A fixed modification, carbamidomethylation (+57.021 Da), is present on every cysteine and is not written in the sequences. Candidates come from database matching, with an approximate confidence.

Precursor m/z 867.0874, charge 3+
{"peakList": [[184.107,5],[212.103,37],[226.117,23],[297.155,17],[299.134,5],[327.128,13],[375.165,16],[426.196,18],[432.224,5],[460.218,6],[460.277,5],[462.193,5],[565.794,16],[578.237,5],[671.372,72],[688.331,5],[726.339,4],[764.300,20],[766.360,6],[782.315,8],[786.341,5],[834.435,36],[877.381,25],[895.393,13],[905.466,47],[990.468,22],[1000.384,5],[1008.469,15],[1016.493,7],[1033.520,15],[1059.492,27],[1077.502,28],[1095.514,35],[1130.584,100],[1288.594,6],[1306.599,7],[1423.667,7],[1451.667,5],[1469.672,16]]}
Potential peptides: {"EPTMHGEILSPNYPQAYPNDVVK": "99%"}
Modified residues: none; Chemical formula: C116H175N29O37S; Calculated mass: 2598.2424 Da; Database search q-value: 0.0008; Measured neutral mass: 2598.240 Da; Termini: one end was not made by the enzyme
Fragment annotation:
460.277 y4
671.372 y6
834.435 y7
905.466 y8
1033.520 y9
1130.584 y10
565.794 y10++
782.315 b7
895.393 b8
1008.469 b9
1095.514 b10
1306.599 b12
1469.672 b13
1016.493 y9-NH3
578.237 b5-H2O
764.300 b7-H2O
877.381 b8-H2O
990.468 b9-H2O
1077.502 b10-H2O
1288.594 b12-H2O
1451.667 b13-H2O
726.339 b13-H2O++
184.107 int(PN-CO)
212.103 int(PN)
226.117 int(PQ)
297.155 int(PQA)
299.134 int(SPN)
327.128 int(PND)
375.165 int(PNY)
426.196 int(PNDV)
460.218 int(YPQA)

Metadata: Protein digestion was performed with trypsin. These spectra were measured on Q Exactive Plus.